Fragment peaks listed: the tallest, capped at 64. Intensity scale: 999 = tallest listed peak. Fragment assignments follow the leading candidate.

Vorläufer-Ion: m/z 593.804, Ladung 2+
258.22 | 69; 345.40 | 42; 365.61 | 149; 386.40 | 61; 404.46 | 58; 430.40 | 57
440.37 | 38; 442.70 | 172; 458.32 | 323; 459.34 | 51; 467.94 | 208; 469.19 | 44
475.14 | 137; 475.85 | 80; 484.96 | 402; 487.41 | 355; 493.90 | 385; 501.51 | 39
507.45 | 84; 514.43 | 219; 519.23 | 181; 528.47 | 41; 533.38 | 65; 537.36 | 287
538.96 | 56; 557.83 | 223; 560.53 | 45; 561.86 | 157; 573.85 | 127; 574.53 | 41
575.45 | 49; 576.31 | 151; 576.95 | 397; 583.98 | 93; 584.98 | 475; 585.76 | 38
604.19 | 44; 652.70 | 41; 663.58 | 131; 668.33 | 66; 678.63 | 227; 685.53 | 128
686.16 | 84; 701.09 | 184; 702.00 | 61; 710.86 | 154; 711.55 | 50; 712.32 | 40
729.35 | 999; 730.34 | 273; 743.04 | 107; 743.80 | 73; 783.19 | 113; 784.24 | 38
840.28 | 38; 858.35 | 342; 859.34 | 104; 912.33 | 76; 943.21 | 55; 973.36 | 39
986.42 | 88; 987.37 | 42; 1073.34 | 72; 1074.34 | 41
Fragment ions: 258.22 y2-17, 440.37 b4-18, 458.32 b4, 459.34 b4 M+1, 484.96 y8-18(2+), 493.90 y8(2+), 519.23 y4, 537.36 y9(2+) or b5-18, 584.98 precursor-18(2+), 668.33 b6, 729.35 y6, 730.34 y6 M+1, 783.19 b7, 784.24 b7 M+1, 840.28 y7-18, 858.35 y7, 859.34 y7 M+1, 912.33 b8, 986.42 y8, 987.37 y8 M+1
Top hit: ISQEPIDEQK
Certainty: near certain
Other candidates: none found
Formula: C50H83N13O20; Calculated monoisotopic mass: 1185.5877 Da; Bonds covered: 6 of 9; From protein: Methionine aminopeptidase 2 (BEMITA_LOCUS2077, A0A9P0A3C8); Protein's organism: Bemisia tabaci; Observed mass: 1185.593 Da; Stretches of unproven order: I1-S2, P5-I6, Q9-K10

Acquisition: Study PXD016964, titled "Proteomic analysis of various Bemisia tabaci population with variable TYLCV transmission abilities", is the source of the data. Organism: Bemisia tabaci. Enzymatic digestion was performed using trypsin. Analysis was carried out on LTQ Orbitrap Velos. Fragment tolerance: 0.5 m/z.